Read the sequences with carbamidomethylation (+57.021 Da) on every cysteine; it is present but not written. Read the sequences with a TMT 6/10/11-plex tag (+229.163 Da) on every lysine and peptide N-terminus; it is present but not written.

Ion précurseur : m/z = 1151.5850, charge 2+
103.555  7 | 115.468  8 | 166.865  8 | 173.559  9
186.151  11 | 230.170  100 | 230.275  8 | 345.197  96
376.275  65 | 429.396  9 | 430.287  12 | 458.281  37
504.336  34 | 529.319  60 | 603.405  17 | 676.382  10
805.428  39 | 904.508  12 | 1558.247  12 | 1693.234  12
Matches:
1) DIAFEVEDCDYIVQK [99%]
Modifications: only the fixed ones
Chemical formula: C97[13C]8H162N20[15N]2O33S
Calculated monoisotopic mass: 2301.1604 Da
Precursor mass error: -2.2 ppm
Intensity explained: 85%
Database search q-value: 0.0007
Source protein: 4-hydroxyphenylpyruvate dioxygenase (HPD, P32754)
Taxon: Homo sapiens
Precursor neutral mass: 2301.155 Da
Order not shown by the fragments: E7-I12
Fragment annotation: tag ion at 230.170; b1 at 345.197; y1 at 376.275; a2 at 430.287; b2 at 458.281; y2 at 504.336; b3 at 529.319; y3 at 603.405; b4 at 676.382; b5 at 805.428; b6 at 904.508

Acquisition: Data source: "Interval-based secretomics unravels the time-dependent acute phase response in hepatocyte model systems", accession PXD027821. The sample analysed here came from Homo sapiens. Recorded for this sample: material: secretome (cell culture supernatant). The proteins underwent trypsin digestion. Acquisition was done on Q Exactive.